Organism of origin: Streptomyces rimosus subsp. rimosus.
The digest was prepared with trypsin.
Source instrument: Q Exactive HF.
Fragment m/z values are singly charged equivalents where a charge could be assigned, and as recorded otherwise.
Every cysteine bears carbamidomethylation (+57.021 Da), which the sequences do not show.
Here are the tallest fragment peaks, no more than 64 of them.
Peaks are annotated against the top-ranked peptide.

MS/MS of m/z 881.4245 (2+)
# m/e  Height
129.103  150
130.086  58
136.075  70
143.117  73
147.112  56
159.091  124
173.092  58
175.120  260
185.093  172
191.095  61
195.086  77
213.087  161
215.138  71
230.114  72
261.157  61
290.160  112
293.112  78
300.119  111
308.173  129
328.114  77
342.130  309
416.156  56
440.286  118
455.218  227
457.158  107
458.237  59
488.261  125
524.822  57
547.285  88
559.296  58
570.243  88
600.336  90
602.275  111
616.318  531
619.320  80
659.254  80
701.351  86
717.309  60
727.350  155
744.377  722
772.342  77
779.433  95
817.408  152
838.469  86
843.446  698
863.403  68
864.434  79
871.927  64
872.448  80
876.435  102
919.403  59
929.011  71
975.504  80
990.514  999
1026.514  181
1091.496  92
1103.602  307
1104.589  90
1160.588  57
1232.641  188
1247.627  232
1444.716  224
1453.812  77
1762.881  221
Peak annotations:
175.120 y1 +R
488.261 y4 +AQN
559.296 y5 +A
616.318 y6 +G
744.377 y7 +Q
843.446 y8 +V
990.514 y9 +F
1103.602 y10 +L
1232.641 y11 +E
1444.716 y13 +PD
659.254 b6
772.342 b7 +L
919.403 b8 +F
727.350 y7-NH3
185.093 b2-H2O
300.119 b3-H2O
213.087 int DP
328.114 int DPD
342.130 int PDE
455.218 int PDEL
457.158 int DPDE
701.351 int PDELFV
Shortlist:
#1 TTDPDELFVQGAAQNR (confidence 99%)
Modifications: none | Precursor mass error: +0.9 ppm | Bonds covered: 10 of 15 | Order taken from the database: T1-D3, P4-D5, A13-N15